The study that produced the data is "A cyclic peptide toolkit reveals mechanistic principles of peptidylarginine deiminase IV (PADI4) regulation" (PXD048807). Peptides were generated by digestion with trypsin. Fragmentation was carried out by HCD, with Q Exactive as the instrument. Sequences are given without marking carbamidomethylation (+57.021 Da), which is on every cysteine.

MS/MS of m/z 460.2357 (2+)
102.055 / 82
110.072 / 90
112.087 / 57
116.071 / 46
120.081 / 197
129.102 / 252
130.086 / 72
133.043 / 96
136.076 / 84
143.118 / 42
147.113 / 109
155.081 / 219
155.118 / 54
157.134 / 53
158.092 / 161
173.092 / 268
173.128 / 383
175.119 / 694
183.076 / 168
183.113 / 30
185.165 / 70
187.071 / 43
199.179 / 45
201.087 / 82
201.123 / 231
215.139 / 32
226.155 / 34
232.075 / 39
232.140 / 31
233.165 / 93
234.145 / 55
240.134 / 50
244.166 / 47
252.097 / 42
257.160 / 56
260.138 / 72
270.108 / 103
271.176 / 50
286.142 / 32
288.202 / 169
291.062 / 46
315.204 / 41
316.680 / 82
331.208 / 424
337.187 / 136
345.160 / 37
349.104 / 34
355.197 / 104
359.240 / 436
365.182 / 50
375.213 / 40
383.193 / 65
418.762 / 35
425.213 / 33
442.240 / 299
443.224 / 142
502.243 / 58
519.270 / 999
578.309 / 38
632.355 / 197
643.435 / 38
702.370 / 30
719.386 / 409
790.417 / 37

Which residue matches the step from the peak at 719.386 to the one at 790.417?
The match is alanine (A): gap 71.031, residue mass 71.037.

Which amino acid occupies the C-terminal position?
Arginine (R).

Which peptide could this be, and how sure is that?
EASLCALR (confidence 99%)

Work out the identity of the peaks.
102.055: a1 | 112.087: imm(R-NH3) | 133.043: imm(C(cam)) | 158.092: y1-NH3 | 173.092: a2 | 173.128: internal SL-CO | 175.119: y1 | 183.076: b2-H2O | 183.113: internal SL-H2O | 201.087: b2 | 201.123: internal SL | 232.075: internal CA | 260.138: y4++ | 270.108: b3-H2O | 271.176: y2-NH3 | 288.202: y2 | 316.680: y5++ | 345.160: internal LCA | 359.240: y3 | 383.193: b4-H2O | 502.243: y4-NH3 | 519.270: y4 | 632.355: y5 | 719.386: y6 | 790.417: y7

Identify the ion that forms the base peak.
What appears at m/z 519.270 is y4, namely the last 4 residues (CALR), charge 1+.

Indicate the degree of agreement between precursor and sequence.
The deviation from the calculated m/z of 460.2369 is -2.7 ppm.

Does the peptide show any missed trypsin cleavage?
Count: 0.